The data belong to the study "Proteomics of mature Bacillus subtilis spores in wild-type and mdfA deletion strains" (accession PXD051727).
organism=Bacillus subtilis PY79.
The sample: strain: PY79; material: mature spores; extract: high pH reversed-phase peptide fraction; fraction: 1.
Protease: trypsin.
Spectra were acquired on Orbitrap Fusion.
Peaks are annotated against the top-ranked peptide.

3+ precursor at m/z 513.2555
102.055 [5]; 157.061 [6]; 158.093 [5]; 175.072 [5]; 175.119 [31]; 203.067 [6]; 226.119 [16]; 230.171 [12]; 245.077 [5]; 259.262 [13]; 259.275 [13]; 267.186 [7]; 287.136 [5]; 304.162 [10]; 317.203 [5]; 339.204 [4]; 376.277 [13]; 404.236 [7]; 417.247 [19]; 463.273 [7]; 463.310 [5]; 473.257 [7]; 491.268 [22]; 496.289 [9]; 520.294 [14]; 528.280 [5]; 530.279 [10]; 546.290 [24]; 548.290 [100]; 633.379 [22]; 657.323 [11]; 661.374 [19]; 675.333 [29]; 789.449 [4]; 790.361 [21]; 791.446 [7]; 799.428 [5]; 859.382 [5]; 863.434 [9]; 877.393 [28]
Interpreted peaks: 102.06 imm(E) | 157.06 int SS-H2O | 158.09 y1-NH3 | 175.07 int SS | 175.12 y1 | 203.07 int SD | 230.17 whole tag | 245.08 int DE | 287.14 y2-NH3 | 304.16 y2 | 317.20 b1 | 404.24 b2 | 417.25 y3 | 463.27 a3 | 473.26 b3-H2O | 491.27 b3 | 520.29 a4 | 528.28 y4-H2O | 530.28 b4-H2O | 546.29 y4 | 548.29 b4 | 633.38 a5 | 657.32 y5-H2O | 661.37 b5 | 675.33 y5 | 790.36 y6 | 859.38 y7-H2O | 863.43 b7 | 877.39 y7
Ranking:
  [+229.1629]-SSSGLSDEEIER	very high, 99%
Modifications: a TMT 6/10/11-plex tag on the N-terminus | Chemical formula: C59[13C]4H105N16[15N]O27 | Theoretical neutral mass: 1536.7470 Da | Matched intensity: 82% | Bonds covered: 11 of 11 | Protein match: Chaperone protein DnaK (dnaK, P17820) | Protein positions: 473-484